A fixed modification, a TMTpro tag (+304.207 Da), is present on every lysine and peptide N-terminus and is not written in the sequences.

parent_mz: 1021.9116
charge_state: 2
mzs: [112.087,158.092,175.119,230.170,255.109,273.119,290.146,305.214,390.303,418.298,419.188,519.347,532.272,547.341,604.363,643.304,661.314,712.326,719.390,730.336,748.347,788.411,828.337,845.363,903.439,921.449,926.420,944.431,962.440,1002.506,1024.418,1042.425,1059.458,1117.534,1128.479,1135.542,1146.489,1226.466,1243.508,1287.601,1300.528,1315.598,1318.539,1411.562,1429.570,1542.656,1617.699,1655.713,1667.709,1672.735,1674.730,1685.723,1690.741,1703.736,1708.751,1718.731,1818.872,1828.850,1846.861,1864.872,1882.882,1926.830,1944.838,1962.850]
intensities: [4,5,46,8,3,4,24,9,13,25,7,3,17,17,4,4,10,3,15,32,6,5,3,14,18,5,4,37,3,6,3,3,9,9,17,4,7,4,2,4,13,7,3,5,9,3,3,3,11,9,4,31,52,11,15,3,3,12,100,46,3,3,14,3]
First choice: LEGDS[+79.9663]DVDS[+79.9663]ELEDR
Match confidence: 0.99
Molecular formula: C70[13C]7H126N18[15N]2O40P2
Calculated mass: 2041.8091 Da
Error: -0.2 ppm
Intensity explained: 44%
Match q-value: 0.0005
Organism: Homo sapiens
Order taken from the database: S5-S9
Explained peaks:
- 112.087: immonium R-NH3
- 158.092: y1-NH3
- 175.119: y1
- 273.119: y2-NH3
- 290.146: y2
- 305.214: tag ion
- 390.303: a1
- 418.298: b1
- 419.188: y3
- 519.347: a2
- 532.272: y4
- 547.341: b2
- 604.363: b3
- 643.304: y5-H2O
- 661.314: y5
- 719.390: b4
- 730.336: y6-H3PO4
- 788.411: b5-H3PO4
- 845.363: y7-H3PO4
- 903.439: b6-H3PO4
- 944.431: y8-H3PO4
- 1002.506: b7-H3PO4
- 1059.458: y9-H3PO4
- 1117.534: b8-H3PO4
- 1226.466: y10-H3PO4
- 1655.713: b12-H3PO4

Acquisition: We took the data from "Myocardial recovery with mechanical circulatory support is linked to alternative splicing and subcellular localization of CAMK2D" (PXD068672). The sample material stems from Homo sapiens. Sample details: material: left ventricular myocardium. Proteins were subjected to digestion with trypsin. These spectra were measured on Q Exactive HF-X. Fragment peaks have been charge-reduced to 1+ wherever their charge could be determined.